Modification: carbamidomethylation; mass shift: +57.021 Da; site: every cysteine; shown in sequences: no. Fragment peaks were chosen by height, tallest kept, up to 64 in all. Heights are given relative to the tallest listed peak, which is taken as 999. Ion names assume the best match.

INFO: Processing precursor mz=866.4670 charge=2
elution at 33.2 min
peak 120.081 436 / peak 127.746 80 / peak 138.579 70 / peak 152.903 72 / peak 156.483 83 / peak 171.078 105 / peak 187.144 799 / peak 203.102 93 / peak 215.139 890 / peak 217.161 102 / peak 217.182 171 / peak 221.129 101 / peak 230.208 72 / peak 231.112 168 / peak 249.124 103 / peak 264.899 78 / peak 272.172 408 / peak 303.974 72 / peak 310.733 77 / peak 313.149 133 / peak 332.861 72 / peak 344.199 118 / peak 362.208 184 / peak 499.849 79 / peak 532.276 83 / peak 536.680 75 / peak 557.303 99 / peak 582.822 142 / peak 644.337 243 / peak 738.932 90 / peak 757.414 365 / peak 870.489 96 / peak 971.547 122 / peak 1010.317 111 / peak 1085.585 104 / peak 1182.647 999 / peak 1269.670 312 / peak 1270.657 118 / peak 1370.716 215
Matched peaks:
- 272.172: y2
- 557.303: y5
- 644.337: y6
- 757.414: y7
- 870.489: y8
- 971.547: y9
- 1085.585: y10
- 1182.647: y11
- 1269.670: y12
- 1370.716: y13
- 215.139: b2
- 362.208: b3
- 582.822: y11-H2O^2
- 344.199: b3-H2O
- 532.276: b5-H2O
- 187.144: a2
- 221.129: int FT-CO
- 231.112: int FT-H2O
- 249.124: int FT
- 313.149: int PNT
- 120.081: imm F
Peptide matches:
1) TLFTSPNTILSEGVPR	high, 99%
PTMs: none | Formula: C77H126N20O25 | Precursor error: -0.5 ppm | Intensity explained: 79% | Bond coverage: 11 of 15 | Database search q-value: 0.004 | From protein: Uncharacterized protein (H312_03514, A0A059EW76) | Protein's organism: Anncaliia algerae | Precursor neutral mass: 1730.919 Da | Specificity: one end was not made by the enzyme | Order taken from the database: T1-L2, E12-V14, P15-R16

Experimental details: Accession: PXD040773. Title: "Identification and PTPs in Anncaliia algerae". Origin (species): Anncaliia algerae. The study sought new polar tube proteins of the microsporidian Anncaliia algerae. Polar tubes were purified from germinated spores, and their proteins were extracted in three ways (total extract, SDS extract, and sequential SDS then DTT extract) and identified by LC-MS/MS. Sample conditions: material: purified polar tubes from germinated spores; extract: sequential extract: 2.5% SDS, then 2.5% SDS with 100 mM DTT. The proteins underwent trypsin digestion. Fragmentation by HCD; spectra measured on Q Exactive HF.